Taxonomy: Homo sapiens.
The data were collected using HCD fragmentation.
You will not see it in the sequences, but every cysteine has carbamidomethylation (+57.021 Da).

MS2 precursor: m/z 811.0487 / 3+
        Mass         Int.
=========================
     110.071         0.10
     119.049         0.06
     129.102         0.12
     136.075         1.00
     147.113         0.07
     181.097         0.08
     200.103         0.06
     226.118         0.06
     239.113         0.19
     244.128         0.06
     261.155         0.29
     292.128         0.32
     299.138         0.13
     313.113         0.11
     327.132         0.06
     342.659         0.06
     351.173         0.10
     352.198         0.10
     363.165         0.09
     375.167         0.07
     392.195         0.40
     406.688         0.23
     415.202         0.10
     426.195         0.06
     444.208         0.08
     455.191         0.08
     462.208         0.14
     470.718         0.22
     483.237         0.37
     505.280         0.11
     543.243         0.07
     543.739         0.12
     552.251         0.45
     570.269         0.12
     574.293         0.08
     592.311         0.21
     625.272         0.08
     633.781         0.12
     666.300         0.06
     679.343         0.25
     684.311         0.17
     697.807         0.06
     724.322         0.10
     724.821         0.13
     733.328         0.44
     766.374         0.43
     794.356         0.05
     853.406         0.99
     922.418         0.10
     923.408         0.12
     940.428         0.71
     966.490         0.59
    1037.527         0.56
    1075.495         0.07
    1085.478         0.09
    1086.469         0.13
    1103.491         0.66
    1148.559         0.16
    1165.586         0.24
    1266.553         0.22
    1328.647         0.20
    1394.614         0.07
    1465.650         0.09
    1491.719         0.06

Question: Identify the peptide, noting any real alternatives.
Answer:
* HTLMSNQQYYQALSSSSIMNK, 0.99

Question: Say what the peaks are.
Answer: 110.07 [immonium H], 129.10 [y1-H2O], 136.08 [immonium Y], 147.11 [y1], 200.10 [int(QA)], 239.11 [b2], 244.13 [y2-NH3], 261.16 [y2], 292.13 [int(QY)], 299.14 [int(YY-CO)], 327.13 [int(YY)], 342.66 [b6(2+)], 352.20 [b3], 363.17 [int(YQA)], 375.17 [y3-NH3], 392.20 [y3], 406.69 [b7(2+)], 455.19 [int(QYY)], 462.21 [b8-NH3(2+)], 470.72 [b8(2+)], 483.24 [b4], 505.28 [y4], 543.24 [b9-H2O(2+)], 543.74 [b9-NH3(2+)], 552.25 [b9(2+)], 570.27 [b5], 592.31 [y5], 625.27 [b10-NH3(2+)], 633.78 [b10(2+)], 666.30 [b6-H2O], 679.34 [y6], 684.31 [b6], 697.81 [b11(2+)], 724.32 [b12-H2O(2+)], 724.82 [b12-NH3(2+)], 733.33 [b12(2+)], 766.37 [y7], 794.36 [b7-H2O], 853.41 [y8], 922.42 [b8-H2O], 923.41 [b8-NH3], 940.43 [b8], 966.49 [y9], 1037.53 [y10], 1075.50 [a9], 1085.48 [b9-H2O], 1086.47 [b9-NH3], 1103.49 [b9], 1148.56 [y11-NH3], 1165.59 [y11], 1266.55 [b10], 1328.65 [y12], 1394.61 [b11], 1465.65 [b12], 1491.72 [y13]

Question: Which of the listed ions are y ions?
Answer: y1, y2, y3, y4, y5, y6, y7, y8, y9, y10, y11, y12 and y13.

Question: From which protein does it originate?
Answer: Tropomodulin-1 (TMOD1, P28289), residues 138 to 158.

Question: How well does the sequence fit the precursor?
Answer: Theoretical m/z 811.0509; mass error -2.7 ppm.